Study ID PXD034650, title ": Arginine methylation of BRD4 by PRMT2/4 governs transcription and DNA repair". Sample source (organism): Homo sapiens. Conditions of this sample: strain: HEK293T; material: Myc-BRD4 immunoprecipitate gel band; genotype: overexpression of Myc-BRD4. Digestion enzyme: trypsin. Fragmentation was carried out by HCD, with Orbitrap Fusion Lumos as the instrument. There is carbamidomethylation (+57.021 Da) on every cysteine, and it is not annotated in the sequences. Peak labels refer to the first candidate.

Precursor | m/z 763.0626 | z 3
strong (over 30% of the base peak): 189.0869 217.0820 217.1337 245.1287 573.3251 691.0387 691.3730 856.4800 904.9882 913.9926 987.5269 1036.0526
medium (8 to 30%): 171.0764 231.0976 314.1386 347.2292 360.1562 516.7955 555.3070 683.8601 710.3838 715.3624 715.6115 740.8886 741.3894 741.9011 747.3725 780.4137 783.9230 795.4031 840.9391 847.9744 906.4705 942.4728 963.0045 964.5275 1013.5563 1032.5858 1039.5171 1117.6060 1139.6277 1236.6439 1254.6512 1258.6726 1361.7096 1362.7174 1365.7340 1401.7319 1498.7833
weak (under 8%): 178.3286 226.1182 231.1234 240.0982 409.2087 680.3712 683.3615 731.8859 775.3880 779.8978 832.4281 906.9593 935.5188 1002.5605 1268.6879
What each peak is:
- 347.2292: y3 +SIK
- 573.3251: y5 +PE
- 710.3838: y6 +H
- 1032.5858: y9 +PPK
- 516.7955: y9^2
- 1258.6726: y11 +PE
- 856.4800: y15^2
- 913.9926: y16^2 +S(+27.99)
- 987.5269: y17^2 +F
- 1036.0526: y18^2 +P
- 691.0387: y18^3
- 217.0820: b2 +SE
- 314.1386: b3 +P
- 904.9882: y16-18^2
- 189.0869: a2
- 217.1337: int PF-28
- 245.1287: int PF
- 360.1562: int PFS(+27.99)
- 680.3712: int PSLRPE
- 691.3730: y18^3 M+1
Interpretation: SEPFS(+27.99)PSLRPEPPKHPESIK - 90%
Precursor error: +0.7 ppm | Cleavages seen: 9 of 19 | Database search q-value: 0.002 | Protein: Bromodomain-containing protein 4 (BRD4, O60885) | Location: 1122-1141 | Taxon: Homo sapiens | Measured neutral mass: 2286.166 Da | Order not shown by the fragments: S1-E2, P6-R9, P10-E11, P12-K14, P16-E17, S18-K20